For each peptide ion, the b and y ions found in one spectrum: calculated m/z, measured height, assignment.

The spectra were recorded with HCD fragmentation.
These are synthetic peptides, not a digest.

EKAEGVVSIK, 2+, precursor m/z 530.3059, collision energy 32
147.113 25 y1+
258.145 6 b2+
260.197 9 y2+
329.182 14 b3+
347.229 29 y3+
400.711 1 b8++
446.297 18 y4+
458.225 3 b4+
465.785 23 y9++
545.366 5 y5+
602.387 39 y6+
614.314 2 b6+
731.430 34 y7+
800.415 4 b8+
802.467 100 y8+
913.499 1 b9+
930.562 1 y9+

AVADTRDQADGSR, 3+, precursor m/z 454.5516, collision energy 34
171.113 17 b2+
175.119 19 y1+
319.172 32 y3+
434.199 7 y4+
452.715 1 y8++
464.728 1 b9++
503.239 100 y9++
505.237 3 y5+
560.753 14 y10++
596.271 63 y11++
633.295 8 y6+
645.805 4 y12++
748.322 7 y7+

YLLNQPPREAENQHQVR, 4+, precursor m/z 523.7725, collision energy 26
175.119 1 y1+
270.156 1 y4++
277.155 19 b2+
391.207 1 y6++
402.246 1 y3+
487.583 10 y12+++
491.247 3 y8++
504.282 1 b4+
530.269 6 y13+++
539.305 3 y4+
568.284 24 y14+++
605.978 100 y15+++
606.968 8 b15+++
643.673 17 y16+++
682.345 4 y11++
730.871 45 y12++
794.901 10 y13++
851.922 9 y14++

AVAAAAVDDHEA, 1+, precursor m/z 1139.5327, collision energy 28
242.150 11 b3+
313.187 16 b4+
356.156 45 y3+
384.224 32 b5+
455.261 47 b6+
471.183 33 y4+
554.330 16 b7+
586.210 58 y5+
669.357 8 b8+
685.279 39 y6+
756.316 46 y7+
784.384 16 b9+
827.353 25 y8+
898.390 27 y9+
921.442 66 b10+
969.427 27 y10+
1050.485 100 b11+
1068.496 12 y11+

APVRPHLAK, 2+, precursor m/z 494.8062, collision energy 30
147.113 61 y1+
169.097 10 b2+
218.150 79 y2+
329.693 56 b6++
331.234 25 y3+
386.235 100 b7++
421.753 83 b8++
424.267 24 b4+
459.288 72 y8++
565.346 16 y5+
658.378 86 b6+
721.447 9 y6+
771.462 68 b7+
820.515 17 y7+
842.500 64 b8+
917.568 7 y8+

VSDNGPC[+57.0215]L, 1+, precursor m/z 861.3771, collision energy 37
132.102 1 y1+
187.108 6 b2+
292.133 91 y2+
302.135 4 b3+
389.185 100 y3+
446.207 16 y4+
473.199 7 b5+
570.252 9 b6+